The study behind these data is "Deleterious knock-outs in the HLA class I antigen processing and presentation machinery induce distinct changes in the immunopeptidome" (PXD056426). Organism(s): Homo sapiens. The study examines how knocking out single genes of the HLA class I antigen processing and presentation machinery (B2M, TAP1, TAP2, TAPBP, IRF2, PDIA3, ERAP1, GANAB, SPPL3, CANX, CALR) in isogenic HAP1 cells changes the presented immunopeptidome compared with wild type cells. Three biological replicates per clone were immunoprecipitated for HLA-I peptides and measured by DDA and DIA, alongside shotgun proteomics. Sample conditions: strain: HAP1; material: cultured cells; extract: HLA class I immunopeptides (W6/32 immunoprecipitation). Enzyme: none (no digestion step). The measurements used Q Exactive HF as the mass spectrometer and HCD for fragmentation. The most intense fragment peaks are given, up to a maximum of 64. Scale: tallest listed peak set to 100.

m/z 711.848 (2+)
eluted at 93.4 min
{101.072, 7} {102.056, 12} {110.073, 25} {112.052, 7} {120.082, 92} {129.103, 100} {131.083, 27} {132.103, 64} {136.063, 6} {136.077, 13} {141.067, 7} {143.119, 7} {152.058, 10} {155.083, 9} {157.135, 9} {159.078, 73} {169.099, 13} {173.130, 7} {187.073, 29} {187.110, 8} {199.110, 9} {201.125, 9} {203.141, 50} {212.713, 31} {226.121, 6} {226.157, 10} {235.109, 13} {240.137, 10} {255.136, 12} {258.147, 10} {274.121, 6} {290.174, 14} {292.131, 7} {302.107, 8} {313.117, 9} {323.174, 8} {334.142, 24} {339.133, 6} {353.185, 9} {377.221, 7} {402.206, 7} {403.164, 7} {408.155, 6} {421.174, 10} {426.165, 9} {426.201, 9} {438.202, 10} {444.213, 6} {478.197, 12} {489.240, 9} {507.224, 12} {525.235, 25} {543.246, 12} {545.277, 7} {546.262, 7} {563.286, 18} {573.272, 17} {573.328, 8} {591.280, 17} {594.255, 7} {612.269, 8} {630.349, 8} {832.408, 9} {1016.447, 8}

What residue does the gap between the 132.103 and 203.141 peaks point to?
Delta = 71.038; match: alanine (A) (residue mass 71.037).

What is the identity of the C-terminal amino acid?
That is leucine or isoleucine (L/I).

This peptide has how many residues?
Number of residues: 15.

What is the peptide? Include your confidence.
1. GEFSGISDGPSVSAL - 99%

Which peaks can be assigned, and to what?
120.082  imm(F)
159.078  a2
132.103  y1
203.141  y2
187.073  b2
334.142  b3
563.286  a6
573.272  b6-H2O
591.280  b6
290.174  y3
235.109  int FS
169.099  int SV-H2O
102.056  imm(E)
478.197  b5
421.174  b4
240.137  int SGI-H2O
258.147  int SGI
201.125  int IS
155.083  int GP
832.408  y9
1016.447  b11-H2O
187.110  int SV
573.328  y6
630.349  y7
173.130  int IS-CO
292.131  int FSG
403.164  b4-H2O
274.121  int FSG-H2O